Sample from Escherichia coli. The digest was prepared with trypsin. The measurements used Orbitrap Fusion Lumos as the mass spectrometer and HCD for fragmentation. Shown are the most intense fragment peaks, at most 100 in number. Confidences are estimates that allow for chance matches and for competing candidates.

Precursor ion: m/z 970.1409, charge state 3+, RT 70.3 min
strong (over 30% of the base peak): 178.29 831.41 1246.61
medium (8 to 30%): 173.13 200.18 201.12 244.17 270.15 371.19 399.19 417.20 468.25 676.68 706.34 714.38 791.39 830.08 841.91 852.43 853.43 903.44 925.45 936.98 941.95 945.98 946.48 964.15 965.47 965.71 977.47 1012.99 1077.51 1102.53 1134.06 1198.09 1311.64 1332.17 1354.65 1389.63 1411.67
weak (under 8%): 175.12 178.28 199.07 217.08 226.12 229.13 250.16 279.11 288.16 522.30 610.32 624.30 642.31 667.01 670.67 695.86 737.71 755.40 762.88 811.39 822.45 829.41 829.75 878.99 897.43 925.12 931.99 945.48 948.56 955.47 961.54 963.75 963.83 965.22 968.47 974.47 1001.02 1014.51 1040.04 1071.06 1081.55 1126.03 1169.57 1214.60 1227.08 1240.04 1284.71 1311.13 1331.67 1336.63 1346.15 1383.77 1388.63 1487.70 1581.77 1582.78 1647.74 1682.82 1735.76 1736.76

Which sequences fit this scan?
SLSEPGALEAAAETGLPVC(+57.02)LMHMQGNPK
Reliability: very high, 99%

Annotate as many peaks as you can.
173.13 -> a2 | 199.07 -> int. SE-H2O | 201.12 -> b2 | 217.08 -> int. SE | 226.12 -> int. PGA | 244.17 -> y2 | 270.15 -> b3-H2O | 288.16 -> b3 | 371.19 -> int. GALE | 399.19 -> b4-H2O | 417.20 -> b4 | 468.25 -> int. PGALE | 624.30 -> b7-H2O | 642.31 -> b7 | 706.34 -> y12^2+ | 755.40 -> b8 | 762.88 -> y13^2+ | 791.39 -> y14^2+ | 811.39 -> y7 | 841.91 -> y15^2+ | 897.43 -> y16-H2O^2+ | 903.44 -> y26^3+ | 941.95 -> y17^2+ | 955.47 -> b10 | 968.47 -> y18-H2O^2+ | 977.47 -> y18^2+ | 1012.99 -> y19^2+ | 1077.51 -> y20^2+ | 1134.06 -> y21^2+ | 1169.57 -> y22^2+ | 1198.09 -> y23^2+ | 1246.61 -> y24^2+ | 1311.13 -> y25^2+ | 1311.64 -> y25^2+ iso1 | 1354.65 -> y26^2+ | 1411.67 -> y12 | 1581.77 -> y14 | 1582.78 -> y14 iso1 | 1682.82 -> y15